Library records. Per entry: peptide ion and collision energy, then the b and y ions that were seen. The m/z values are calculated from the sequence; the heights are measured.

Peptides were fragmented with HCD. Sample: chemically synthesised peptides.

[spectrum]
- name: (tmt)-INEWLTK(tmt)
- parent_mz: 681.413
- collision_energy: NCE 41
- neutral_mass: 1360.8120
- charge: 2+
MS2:
(343.2543,53) [b(1)],
(376.2757,59) [y(1)],
(457.2972,44) [b(2)],
(477.3234,74) [y(2)],
(586.3398,100) [b(3)],
(590.4075,45) [y(3)],
(772.4191,57) [b(4)],
(776.4868,31) [y(4)],
(885.5032,29) [b(5)],
(905.5294,8) [y(5)],
(986.5508,11) [b(6)],
(1019.5723,22) [y(6)]

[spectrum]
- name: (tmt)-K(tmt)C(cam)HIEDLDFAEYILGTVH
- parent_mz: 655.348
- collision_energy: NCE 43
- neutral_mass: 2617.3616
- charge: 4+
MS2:
(156.0768,76) [y(1)],
(255.1452,14) [y(2)],
(294.2177,1) [b(1)^2],
(356.1928,4) [y(3)],
(374.2330,3) [b(2)^2],
(376.2196,4) [b(5)^3],
(413.2143,19) [y(4)],
(414.5620,11) [b(6)^3],
(442.7625,33) [b(3)^2],
(452.2566,2) [b(7)^3],
(490.5989,9) [b(8)^3],
(499.3045,16) [b(4)^2],
(526.2984,15) [y(5)],
(563.8258,14) [b(5)^2],
(587.4281,4) [b(1)],
(621.3393,59) [b(6)^2],
(639.3824,5) [y(6)],
(677.8813,9) [b(7)^2],
(735.3948,100) [b(8)^2],
(736.0588,1) [b(14)^3],
(747.4587,1) [b(2)],
(802.4457,2) [y(7)],
(808.9290,13) [b(9)^2],
(844.4475,12) [b(10)^2],
(908.9688,6) [b(11)^2]

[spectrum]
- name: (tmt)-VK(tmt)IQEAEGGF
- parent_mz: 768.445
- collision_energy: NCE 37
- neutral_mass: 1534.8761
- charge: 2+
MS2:
(166.0863,16) [y(1)],
(223.1077,8) [y(2)],
(280.1292,4) [y(3)],
(329.2386,13) [b(1)],
(409.1718,1) [y(4)],
(528.8445,100) [b(5)^2],
(564.3631,60) [b(6)^2],
(628.8843,65) [b(7)^2],
(657.3951,39) [b(8)^2],
(685.9058,25) [b(9)^2],
(686.4965,14) [b(2)],
(927.6392,9) [b(4)],
(1056.6818,10) [b(5)],
(1127.7189,5) [b(6)],
(1207.6520,7) [y(9)],
(1256.7615,3) [b(7)],
(1313.7830,1) [b(8)]

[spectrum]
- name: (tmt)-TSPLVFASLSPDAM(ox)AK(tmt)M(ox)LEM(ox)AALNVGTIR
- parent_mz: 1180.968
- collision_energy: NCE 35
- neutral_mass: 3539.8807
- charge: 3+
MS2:
(175.1190,33) [y(1)],
(288.2030,9) [y(2)],
(331.2179,52) [b(1)],
(389.2507,5) [y(3)],
(418.2499,87) [b(2)],
(446.2722,19) [y(4)],
(515.3027,3) [b(3)],
(545.3406,10) [y(5)],
(628.3867,64) [b(4)],
(659.3835,16) [y(6)],
(727.4551,100) [b(5)],
(772.4676,13) [y(7)],
(843.5047,16) [y(8)],
(874.5236,46) [b(6)],
(904.5022,4) [y(14)^2],
(914.5418,20) [y(9)],
(945.5607,42) [b(7)],
(1032.5928,39) [b(8)],
(1046.0817,11) [b(16)^2],
(1049.0570,3) [y(17)^2],
(1061.5771,8) [y(10)],
(1119.5994,4) [b(17)^2],
(1145.6768,28) [b(9)],
(1190.6198,6) [y(11)],
(1198.6129,2) [y(20)^2],
(1232.7089,41) [b(10)],
(1303.7039,8) [y(12)],
(1444.7885,21) [b(12)],
(1515.8257,4) [b(13)],
(1662.8611,4) [b(14)]

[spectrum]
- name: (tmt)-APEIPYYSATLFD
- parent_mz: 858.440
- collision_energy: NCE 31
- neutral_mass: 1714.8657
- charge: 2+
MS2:
(281.1132,13) [y(2)],
(301.2073,7) [b(1)],
(394.1973,2) [y(3)],
(527.3027,13) [b(3)],
(640.3867,100) [b(4)],
(737.4395,1) [b(5)],
(900.5028,45) [b(6)],
(1063.5662,14) [b(7)],
(1150.5981,4) [b(8)],
(1221.6353,3) [b(9)],
(1322.6830,3) [b(10)]

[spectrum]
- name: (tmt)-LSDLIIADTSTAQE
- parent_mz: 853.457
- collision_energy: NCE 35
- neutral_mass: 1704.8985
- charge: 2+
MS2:
(148.0604,2) [y(1)],
(276.1190,13) [y(2)],
(343.2543,12) [b(1)],
(347.1561,2) [y(3)],
(430.2863,6) [b(2)],
(448.2038,1) [y(4)],
(545.3132,23) [b(3)],
(658.3973,45) [b(4)],
(771.4814,100) [b(5)],
(884.5654,40) [b(6)],
(955.6025,17) [b(7)],
(1070.6295,21) [b(8)],
(1171.6771,5) [b(9)],
(1258.7092,1) [b(10)]

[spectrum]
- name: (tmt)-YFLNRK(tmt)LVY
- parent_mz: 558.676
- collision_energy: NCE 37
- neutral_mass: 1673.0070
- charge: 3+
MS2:
(182.0812,22) [y(1)],
(281.1496,8) [y(2)],
(393.2336,46) [b(1)],
(394.2336,8) [y(3)],
(454.3000,5) [y(5)^2],
(462.2687,22) [b(5)^2],
(511.3214,8) [y(6)^2],
(540.3019,100) [b(2)],
(567.8635,8) [y(7)^2],
(641.3976,65) [y(8)^2],
(653.3860,59) [b(3)],
(697.4396,8) [b(7)^2],
(767.4290,24) [b(4)],
(923.5300,19) [b(5)],
(1021.6356,5) [y(6)],
(1134.7196,5) [y(7)]

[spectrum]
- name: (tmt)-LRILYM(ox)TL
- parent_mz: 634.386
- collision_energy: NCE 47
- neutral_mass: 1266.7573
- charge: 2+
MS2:
(132.1019,43) [y(1)],
(233.1496,48) [y(2)],
(343.2543,100) [b(1)],
(363.2654,46) [b(4)^2],
(444.7971,41) [b(5)^2],
(499.3554,28) [b(2)],
(612.4395,15) [b(3)],
(725.5235,37) [b(4)],
(888.5869,28) [b(5)]

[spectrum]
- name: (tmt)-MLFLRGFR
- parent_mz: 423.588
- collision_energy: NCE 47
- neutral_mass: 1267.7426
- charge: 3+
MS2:
(175.1190,41) [y(1)],
(322.1874,6) [y(2)],
(324.7007,2) [y(5)^2],
(361.2107,100) [b(1)],
(379.2088,28) [y(3)],
(398.2348,3) [y(6)^2],
(445.7778,2) [b(5)^2],
(454.7769,3) [y(7)^2],
(474.2948,54) [b(2)],
(621.3632,10) [b(3)],
(734.4473,3) [b(4)]

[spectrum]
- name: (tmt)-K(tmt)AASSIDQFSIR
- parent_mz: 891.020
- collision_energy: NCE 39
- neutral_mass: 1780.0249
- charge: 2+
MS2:
(175.1190,43) [y(1)],
(288.2030,7) [y(2)],
(375.2350,7) [y(3)],
(508.8289,5) [b(6)^2],
(522.3035,8) [y(4)],
(566.3423,61) [b(7)^2],
(587.4281,33) [b(1)],
(630.3716,32) [b(8)^2],
(650.3621,100) [y(5)],
(703.9058,6) [b(9)^2],
(729.5023,8) [b(3)],
(747.4219,11) [b(10)^2],
(765.3890,6) [y(6)],
(816.5344,6) [b(4)],
(903.5664,11) [b(5)],
(1123.5742,5) [y(10)],
(1131.6774,31) [b(7)],
(1194.6113,13) [y(11)]

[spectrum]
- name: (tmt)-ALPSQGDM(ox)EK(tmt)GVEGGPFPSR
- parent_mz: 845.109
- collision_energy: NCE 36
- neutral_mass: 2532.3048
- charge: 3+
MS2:
(175.1190,17) [y(1)],
(301.2073,82) [b(1)],
(359.2037,15) [y(3)],
(414.2914,100) [b(2)],
(598.3762,4) [b(4)],
(603.3250,6) [y(5)],
(660.3464,6) [y(6)],
(680.3828,16) [y(11)^2],
(717.3679,36) [y(7)],
(726.4348,6) [b(5)],
(744.9041,8) [y(12)^2],
(818.4218,29) [y(13)^2],
(844.4581,6) [b(12)^2],
(898.4832,31) [b(7)],
(908.9794,5) [b(13)^2],
(937.4901,4) [b(14)^2],
(945.4789,4) [y(9)],
(966.0009,5) [b(15)^2],
(1002.5003,19) [y(10)],
(1060.5176,12) [y(18)^2],
(1088.0614,4) [b(17)^2],
(1117.0597,4) [y(19)^2],
(1174.5612,3) [b(9)],
(1359.7582,4) [y(11)]

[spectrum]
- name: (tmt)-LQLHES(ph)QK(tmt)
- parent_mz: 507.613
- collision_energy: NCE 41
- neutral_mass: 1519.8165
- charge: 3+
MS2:
(343.2543,24) [b(1)],
(361.2315,17) [b(4)^2],
(376.2757,31) [y(1)],
(425.7528,8) [b(5)^2],
(471.3128,100) [b(2)],
(504.3343,16) [y(2)],
(584.3969,69) [b(3)],
(721.4558,6) [b(4)]

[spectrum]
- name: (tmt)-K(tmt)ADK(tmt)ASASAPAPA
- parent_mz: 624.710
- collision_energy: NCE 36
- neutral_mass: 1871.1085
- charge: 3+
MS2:
(187.1077,100) [y(2)],
(258.1448,2) [y(3)],
(355.1976,3) [y(4)],
(387.2497,2) [b(3)^2],
(587.4281,2) [b(1)],
(601.3972,1) [b(5)^2],
(644.9132,4) [b(6)^2],
(680.4318,9) [b(7)^2],
(723.9478,30) [b(8)^2],
(759.4664,61) [b(9)^2],
(773.4922,5) [b(3)],
(807.9927,17) [b(10)^2],
(843.5113,44) [b(11)^2]